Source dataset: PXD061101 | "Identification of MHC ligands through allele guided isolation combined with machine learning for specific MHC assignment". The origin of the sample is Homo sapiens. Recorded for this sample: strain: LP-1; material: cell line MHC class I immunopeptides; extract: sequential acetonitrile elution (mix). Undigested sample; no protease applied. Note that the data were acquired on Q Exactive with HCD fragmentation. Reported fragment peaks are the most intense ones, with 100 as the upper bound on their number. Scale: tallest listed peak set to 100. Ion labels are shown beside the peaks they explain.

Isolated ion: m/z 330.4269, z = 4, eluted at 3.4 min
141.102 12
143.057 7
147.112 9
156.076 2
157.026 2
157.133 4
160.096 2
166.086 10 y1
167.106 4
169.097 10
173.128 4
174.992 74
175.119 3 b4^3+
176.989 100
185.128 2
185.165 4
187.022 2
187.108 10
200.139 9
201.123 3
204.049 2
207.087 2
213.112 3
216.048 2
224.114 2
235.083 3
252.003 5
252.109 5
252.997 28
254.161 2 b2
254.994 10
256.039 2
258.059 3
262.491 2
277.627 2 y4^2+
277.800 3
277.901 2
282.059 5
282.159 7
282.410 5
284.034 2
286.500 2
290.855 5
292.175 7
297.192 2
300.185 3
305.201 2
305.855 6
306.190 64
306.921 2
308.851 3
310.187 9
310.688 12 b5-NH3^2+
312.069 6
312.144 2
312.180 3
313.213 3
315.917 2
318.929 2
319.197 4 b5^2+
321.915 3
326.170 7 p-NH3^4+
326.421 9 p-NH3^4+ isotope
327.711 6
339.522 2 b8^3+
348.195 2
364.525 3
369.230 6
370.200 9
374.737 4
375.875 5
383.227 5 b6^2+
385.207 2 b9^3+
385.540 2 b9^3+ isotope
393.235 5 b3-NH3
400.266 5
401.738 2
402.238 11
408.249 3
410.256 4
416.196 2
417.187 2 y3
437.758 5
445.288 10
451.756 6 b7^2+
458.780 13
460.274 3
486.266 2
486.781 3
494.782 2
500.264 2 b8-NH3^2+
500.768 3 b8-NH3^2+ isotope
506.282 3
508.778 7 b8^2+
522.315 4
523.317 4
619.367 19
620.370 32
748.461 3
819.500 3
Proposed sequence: RPRLNQHNHF
Assignment confidence: very strong
PTMs: none
Calculated mass: 1317.6803 Da
Intensity explained: 12%
Cleavages seen: 7 of 9